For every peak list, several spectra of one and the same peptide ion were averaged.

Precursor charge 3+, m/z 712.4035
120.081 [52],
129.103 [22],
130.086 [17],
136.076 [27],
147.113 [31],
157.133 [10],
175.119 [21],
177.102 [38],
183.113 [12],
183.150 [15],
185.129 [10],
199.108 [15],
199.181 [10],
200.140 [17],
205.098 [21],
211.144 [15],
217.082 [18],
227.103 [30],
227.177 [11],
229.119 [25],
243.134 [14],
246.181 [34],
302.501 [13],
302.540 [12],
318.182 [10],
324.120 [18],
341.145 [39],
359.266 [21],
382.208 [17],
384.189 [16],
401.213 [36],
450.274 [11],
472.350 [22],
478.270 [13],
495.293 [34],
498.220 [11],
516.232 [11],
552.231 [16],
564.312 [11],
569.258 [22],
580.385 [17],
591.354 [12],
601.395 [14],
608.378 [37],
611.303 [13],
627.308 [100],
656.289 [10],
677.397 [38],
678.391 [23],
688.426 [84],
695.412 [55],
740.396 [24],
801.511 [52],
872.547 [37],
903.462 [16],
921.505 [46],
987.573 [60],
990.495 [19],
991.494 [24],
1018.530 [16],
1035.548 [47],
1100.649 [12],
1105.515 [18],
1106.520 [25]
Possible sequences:
  LPLGNISPENLDALSELIVK	0.99
Share of listed intensity explained: 62%
Bonds covered: 15 of 19
Order not shown by the fragments: L1-P2, L3-N5, P8-E9
Assignments: 147.113 is y1, 246.181 is y2, 359.266 is y3, 472.350 is y4, 601.395 is y5, 688.426 is y6, 801.511 is y7, 872.547 is y8, 987.573 is y9, 1100.649 is y10, 211.144 is b2, 495.293 is b5, 608.378 is b6, 695.412 is b7, 921.505 is b9, 1035.548 is b10, 129.103 is y1-H2O, 130.086 is y1-NH3, 478.270 is b5-NH3, 591.354 is b6-NH3, 677.397 is b7-H2O, 1018.530 is b10-NH3, 183.150 is a2, 580.385 is a6, 157.133 is int(AL-CO), 185.129 is int(AL), 199.108 is int(PE-CO), 199.181 is int(LI-CO), 217.082 is int(SE), 227.103 is int(PE), 227.177 is int(LI), 229.119 is int(LD), 243.134 is int(EL), 341.145 is int(PEN), 382.208 is int(PLGN), 569.258 is int(PENLD), 678.391 is b7-H2O M+1

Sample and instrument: The sample material stems from Escherichia coli. MS2 fragmentation method: HCD.